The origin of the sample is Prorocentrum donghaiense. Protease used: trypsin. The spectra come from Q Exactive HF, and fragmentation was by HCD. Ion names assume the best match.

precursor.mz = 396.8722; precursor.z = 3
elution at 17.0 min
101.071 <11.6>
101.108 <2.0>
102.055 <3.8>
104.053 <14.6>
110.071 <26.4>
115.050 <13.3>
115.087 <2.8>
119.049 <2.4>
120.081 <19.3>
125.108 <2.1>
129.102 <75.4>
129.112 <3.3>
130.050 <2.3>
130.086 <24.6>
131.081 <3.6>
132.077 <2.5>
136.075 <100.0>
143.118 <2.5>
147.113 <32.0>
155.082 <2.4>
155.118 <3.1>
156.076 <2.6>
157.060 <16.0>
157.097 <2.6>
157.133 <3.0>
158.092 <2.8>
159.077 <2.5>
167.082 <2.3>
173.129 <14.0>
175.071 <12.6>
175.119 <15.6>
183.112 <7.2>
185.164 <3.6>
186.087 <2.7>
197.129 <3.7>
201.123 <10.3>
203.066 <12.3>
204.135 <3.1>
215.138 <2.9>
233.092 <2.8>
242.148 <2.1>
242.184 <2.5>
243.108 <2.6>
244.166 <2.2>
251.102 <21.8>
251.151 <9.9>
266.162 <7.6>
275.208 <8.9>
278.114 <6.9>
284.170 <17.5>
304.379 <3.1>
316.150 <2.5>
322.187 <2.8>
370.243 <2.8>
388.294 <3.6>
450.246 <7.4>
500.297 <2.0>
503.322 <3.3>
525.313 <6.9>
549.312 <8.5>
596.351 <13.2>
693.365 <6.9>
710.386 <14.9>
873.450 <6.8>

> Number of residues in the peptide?
Number of residues: 10.

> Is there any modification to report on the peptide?
No modification to report.

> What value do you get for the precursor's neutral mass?
Applying (m/z − 1.00728) × 3 yields 1187.595 Da.

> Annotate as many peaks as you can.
{"147.11": "y(1)", "284.17": "y(2)", "525.31": "y(4)", "596.35": "y(5)", "710.39": "y(6)", "873.45": "y(7)", "201.12": "b(2)", "316.15": "b(3)", "129.10": "y(1)-H2O", "130.09": "y(1)-NH3", "266.16": "y(2)-H2O", "693.37": "y(6)-NH3", "183.11": "b(2)-H2O", "173.13": "a(2)", "158.09": "int(NA-CO)", "175.07": "int(SD-CO)", "186.09": "int(NA)", "203.07": "int(SD)", "242.15": "int(QL)", "251.15": "int(LH)", "278.11": "int(YN)", "450.25": "int(AQLH)", "101.07": "imm(Q)", "101.11": "imm(K)", "110.07": "imm(H)", "136.08": "imm(Y)"}

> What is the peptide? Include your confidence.
LSDYNAQLHK - 99%

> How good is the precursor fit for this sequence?
Error +1.1 ppm vs. calculated m/z 396.8718.

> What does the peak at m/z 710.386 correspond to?
At m/z 710.386: y(6), corresponding to the last 6 residues (NAQLHK), charge 1+.

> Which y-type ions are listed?
y1, y2, y4, y5, y6 and y7.

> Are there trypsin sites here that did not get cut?
None present.